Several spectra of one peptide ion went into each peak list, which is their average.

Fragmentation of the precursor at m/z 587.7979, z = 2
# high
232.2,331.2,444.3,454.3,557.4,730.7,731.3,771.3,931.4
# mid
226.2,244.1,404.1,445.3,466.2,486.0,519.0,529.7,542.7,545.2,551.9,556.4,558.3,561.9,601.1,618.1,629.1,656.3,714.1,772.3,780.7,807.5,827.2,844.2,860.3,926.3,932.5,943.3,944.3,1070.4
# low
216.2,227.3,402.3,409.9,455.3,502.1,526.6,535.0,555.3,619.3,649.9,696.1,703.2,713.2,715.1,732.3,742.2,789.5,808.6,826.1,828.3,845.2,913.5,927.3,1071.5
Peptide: NEC[Carbamidomethyl]DVLIVGR, very high
Modified residues: carbamidomethylation on C3
Intensity explained: 71%
Bonds covered: 7 of 9
Protein match: Exodeoxyribonuclease 7 large subunit (xseA, P04994)
Fragment matches: 216.2 a2 | 226.2 b2-H2O | 232.2 y2 | 244.1 b2 | 331.2 y3 | 404.1 b3 | 444.3 y4 | 445.3 y4 13C | 466.2 y8^2+ | 502.1 b4-NH3 | 519.0 b4 | 557.4 y5 | 558.3 y5 13C | 601.1 b5-NH3 | 618.1 b5 | 656.3 y6 | 703.2 a6 | 713.2 b6-H2O | 714.1 b6-NH3 | 715.1 b6-NH3 13C | 731.3 b6 | 732.3 b6 13C | 771.3 y7 | 772.3 y7 13C | 827.2 b7-NH3 | 828.3 b7-NH3 13C | 844.2 b7 | 845.2 b7 13C | 913.5 y8-H2O | 926.3 b8-NH3 | 927.3 b8-NH3 13C | 931.4 y8 | 932.5 y8 13C | 943.3 b8 | 944.3 b8 13C

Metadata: The sample was taken from Escherichia coli. Dissociation method: CID. Fragment masses are of low resolution, good to about 0.5 m/z.